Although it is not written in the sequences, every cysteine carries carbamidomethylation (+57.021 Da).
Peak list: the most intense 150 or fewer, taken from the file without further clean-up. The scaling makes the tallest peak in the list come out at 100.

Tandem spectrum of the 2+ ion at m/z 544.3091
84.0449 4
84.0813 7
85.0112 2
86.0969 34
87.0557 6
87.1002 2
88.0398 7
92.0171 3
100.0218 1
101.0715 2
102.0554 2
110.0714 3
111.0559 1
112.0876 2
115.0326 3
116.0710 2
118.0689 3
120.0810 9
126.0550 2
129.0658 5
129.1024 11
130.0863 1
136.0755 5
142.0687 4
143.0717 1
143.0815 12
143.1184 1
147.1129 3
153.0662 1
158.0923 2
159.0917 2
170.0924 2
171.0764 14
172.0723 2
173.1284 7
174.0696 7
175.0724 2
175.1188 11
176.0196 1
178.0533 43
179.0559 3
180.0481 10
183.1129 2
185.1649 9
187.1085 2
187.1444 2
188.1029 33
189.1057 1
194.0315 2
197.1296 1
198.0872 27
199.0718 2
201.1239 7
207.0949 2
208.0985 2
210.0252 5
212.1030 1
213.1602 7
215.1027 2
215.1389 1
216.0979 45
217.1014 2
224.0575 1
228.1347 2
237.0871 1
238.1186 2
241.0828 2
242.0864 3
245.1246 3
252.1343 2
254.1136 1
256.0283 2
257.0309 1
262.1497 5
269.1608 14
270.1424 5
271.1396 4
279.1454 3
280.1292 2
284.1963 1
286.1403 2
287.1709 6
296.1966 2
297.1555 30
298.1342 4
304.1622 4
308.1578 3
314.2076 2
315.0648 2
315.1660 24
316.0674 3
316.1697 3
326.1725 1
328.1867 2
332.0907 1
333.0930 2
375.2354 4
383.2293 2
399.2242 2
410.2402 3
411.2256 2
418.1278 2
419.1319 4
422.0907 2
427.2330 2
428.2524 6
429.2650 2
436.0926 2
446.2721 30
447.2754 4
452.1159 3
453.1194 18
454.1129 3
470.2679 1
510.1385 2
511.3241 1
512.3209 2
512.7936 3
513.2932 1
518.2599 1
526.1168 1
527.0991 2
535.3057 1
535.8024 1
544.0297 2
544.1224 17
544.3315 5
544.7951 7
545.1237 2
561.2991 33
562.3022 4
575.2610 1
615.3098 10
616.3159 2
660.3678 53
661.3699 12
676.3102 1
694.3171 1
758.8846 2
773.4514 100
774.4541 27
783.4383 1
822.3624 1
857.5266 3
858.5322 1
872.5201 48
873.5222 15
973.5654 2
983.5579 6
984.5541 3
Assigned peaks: 175.12 is y1 +R, 262.15 is y2 +S, 375.24 is y3 +L, 446.27 is y4 +A, 561.30 is y5 +D, 660.37 is y6 +V, 773.45 is y7 +L, 872.52 is y8 +V, 973.57 is y9 +T, 216.10 is b2 +NT, 315.17 is b3 +V, 428.25 is b4 +L, 158.09 is y1-NH3, 245.12 is y2-NH3, 198.09 is b2-H2O, 199.07 is b2-NH3, 297.16 is b3-H2O, 410.24 is b4-H2O, 411.23 is b4-NH3, 87.06 is a1, 188.10 is a2, 287.17 is a3, 535.31 is precursor-H2O^2, 173.13 is internal TV-CO, 183.11 is internal TV-H2O, 185.16 is internal VL-CO, 187.11 is internal VD-CO, 201.12 is internal TV, 213.16 is internal VL, 215.10 is internal VD, 286.14 is internal VDA, 296.20 is internal TVL-H2O, 314.21 is internal TVL, 328.19 is internal LVD, 399.22 is internal LVDA, 86.10 is immonium L/I, 88.04 is immonium D, 112.09 is immonium R-NH3, 87.10 is immonium L/I 13C, 189.11 is a2 13C, 217.10 is b2 13C, 316.17 is b3 13C, 447.28 is y4 13C, 535.80 is precursor-H2O^2 13C, 562.30 is y5 13C, 661.37 is y6 13C, 774.45 is y7 13C, 873.52 is y8 13C
Sequences that fit:
  NTVLVDALSR - almost certain, 99%
Chemical formula: C46H82N14O16
Monoisotopic mass: 1086.6033 Da
Precursor error: +0.3 ppm
Cleavages seen: 9 of 9
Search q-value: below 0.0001
Measured neutral mass: 1086.604 Da
Residues whose order the peaks leave open: none

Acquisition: The sample analysed here came from Arabidopsis thaliana. Sample details: material: seedlings, GFP immunoprecipitate. The sample was digested using trypsin. Spectra were acquired on Q Exactive Plus.